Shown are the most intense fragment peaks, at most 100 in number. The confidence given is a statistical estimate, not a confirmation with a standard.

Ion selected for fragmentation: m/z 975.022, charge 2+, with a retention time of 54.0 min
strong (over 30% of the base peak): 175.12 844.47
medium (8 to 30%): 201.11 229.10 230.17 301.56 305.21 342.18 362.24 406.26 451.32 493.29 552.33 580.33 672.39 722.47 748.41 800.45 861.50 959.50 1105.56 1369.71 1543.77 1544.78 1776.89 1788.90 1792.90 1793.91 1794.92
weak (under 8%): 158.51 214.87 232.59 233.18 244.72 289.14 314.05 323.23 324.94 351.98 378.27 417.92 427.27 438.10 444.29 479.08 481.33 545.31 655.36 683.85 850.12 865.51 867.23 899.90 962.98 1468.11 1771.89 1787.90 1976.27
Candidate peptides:
- (tmtpro)-TSSPALEDATPMLGVR - high
PTMs: a TMTpro tag on the N-terminus
Chemical formula: C77[13C]7H142N20[15N]2O28S
Calculated mass: 1948.0260 Da
Share of listed intensity explained: 55%
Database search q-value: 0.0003
Species: Rattus norvegicus
Neutral mass: 1948.029 Da
Residues the ladder does not order: P4-A5, A9-T10, P11-M12, L13-V15
Peak annotations: 175.12 = y1, 444.29 = y4, 672.39 = y6, 844.47 = y8, 959.50 = y9, 1369.71 = y13, 1543.77 = y15, 406.26 = b1, 493.29 = b2, 580.33 = b3, 748.41 = b5, 861.50 = b6, 1105.56 = b8, 427.27 = y4-NH3, 655.36 = y6-NH3, 378.27 = a1, 552.33 = a3, 201.11 = internal PM-CO, 229.10 = internal PM, 342.18 = internal PML, 305.21 = intact tag, 1544.78 = y15 M+1

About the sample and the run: The sample derives from Rattus norvegicus. Recorded for this sample: material: whole brain. Protein digestion was performed with trypsin. Acquisition: HCD on Orbitrap Fusion.